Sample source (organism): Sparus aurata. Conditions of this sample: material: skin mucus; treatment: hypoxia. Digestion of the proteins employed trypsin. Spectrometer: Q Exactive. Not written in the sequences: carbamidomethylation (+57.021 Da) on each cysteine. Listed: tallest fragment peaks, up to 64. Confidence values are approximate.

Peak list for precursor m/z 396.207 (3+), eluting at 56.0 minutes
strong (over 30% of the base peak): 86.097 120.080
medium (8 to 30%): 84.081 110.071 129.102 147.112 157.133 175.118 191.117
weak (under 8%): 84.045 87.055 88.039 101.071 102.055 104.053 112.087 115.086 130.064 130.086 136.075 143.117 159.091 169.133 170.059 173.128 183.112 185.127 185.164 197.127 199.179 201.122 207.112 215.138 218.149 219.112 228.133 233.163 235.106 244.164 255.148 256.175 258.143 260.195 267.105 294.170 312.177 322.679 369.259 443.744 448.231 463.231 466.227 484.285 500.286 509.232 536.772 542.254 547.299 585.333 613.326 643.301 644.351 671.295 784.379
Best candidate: ALAFLEHEEK (prob. 0.99)
Modified residues: none | Formula: C54H83N13O17 | Monoisotopic mass: 1185.6030 Da | Intensity explained: 66% | Organism: Sparus aurata | Residues the ladder does not order: A1-L2, H7-E9
Fragment matches: 84.045: immonium E-H2O; 84.081: immonium K-NH3; 86.097: immonium L/I; 102.055: immonium E; 110.071: immonium H; 120.080: immonium F; 129.102: y1-H2O; 130.086: y1-NH3; 147.112: y1; 157.133: a2; 185.127: b2; 191.117: internal AF-CO; 219.112: internal AF; 258.143: y2-H2O; 267.105: internal EH; 466.227: y7 2+; 509.232: internal LEHE; 542.254: y4; 671.295: y5; 784.379: y6
Likely also present: RVLDELNMAK [z=3] - 218.149: y2; 256.175: b2; 369.259: b3; 463.231: y4; 484.285: b4; 613.326: b5